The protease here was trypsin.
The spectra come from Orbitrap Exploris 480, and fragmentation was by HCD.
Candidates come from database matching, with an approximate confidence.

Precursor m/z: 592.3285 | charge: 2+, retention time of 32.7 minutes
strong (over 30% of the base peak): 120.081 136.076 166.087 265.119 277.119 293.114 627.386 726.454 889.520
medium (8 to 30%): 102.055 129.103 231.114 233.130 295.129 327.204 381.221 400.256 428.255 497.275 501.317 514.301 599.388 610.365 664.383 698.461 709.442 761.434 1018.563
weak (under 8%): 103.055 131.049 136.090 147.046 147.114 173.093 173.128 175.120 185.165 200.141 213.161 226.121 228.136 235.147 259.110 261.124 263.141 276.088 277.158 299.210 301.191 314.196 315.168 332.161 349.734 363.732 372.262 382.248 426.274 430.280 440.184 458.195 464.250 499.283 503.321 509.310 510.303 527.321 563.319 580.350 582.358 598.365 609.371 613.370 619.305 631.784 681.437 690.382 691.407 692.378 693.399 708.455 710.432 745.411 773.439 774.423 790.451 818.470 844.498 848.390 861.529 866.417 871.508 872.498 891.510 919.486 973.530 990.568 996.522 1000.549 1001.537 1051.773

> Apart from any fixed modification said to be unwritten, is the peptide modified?
Modifications to report: none.

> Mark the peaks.
* 166.09 = y1 +F
* 295.13 = y2 +E
* 458.20 = y3 +Y
* 200.14 = b2 +KA
* 301.19 = b3 +T
* 400.26 = b4 +V
* 514.30 = b5 +N
* 627.39 = b6 +L
* 314.20 = b6++
* 726.45 = b7 +V
* 363.73 = b7++
* 889.52 = b8 +Y
* 1018.56 = b9 +E
* 277.12 = y2-H2O
* 440.18 = y3-H2O
* 382.25 = b4-H2O
* 497.28 = b5-NH3
* 609.37 = b6-H2O
* 610.37 = b6-NH3
* 871.51 = b8-H2O
* 872.50 = b8-NH3
* 1000.55 = b9-H2O
* 1001.54 = b9-NH3
* 372.26 = a4
* 599.39 = a6
* 698.46 = a7
* 861.53 = a8
* 990.57 = a9
* 173.09 = int AT
* 185.17 = int LV-CO
* 213.16 = int LV
* 228.14 = int NL
* 235.15 = int VY-CO
* 263.14 = int VY
* 265.12 = int YE-CO
* 293.11 = int YE
* 315.17 = int TVN
* 327.20 = int VNL
* 426.27 = int VNLV
* 428.26 = int TVNL
* 102.06 = Imm-E
* 120.08 = Imm-F
* 136.08 = Imm-Y

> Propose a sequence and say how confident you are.
KATVNLVYEF
Match probability: 0.99
Probable second peptide in the scan: AMKDYVASFPYAAIAR, charge 3, m/z 591.97; its peaks: y1 175.12, y4 430.28, y5 501.32, y6 664.38, y7 761.43, b8 866.42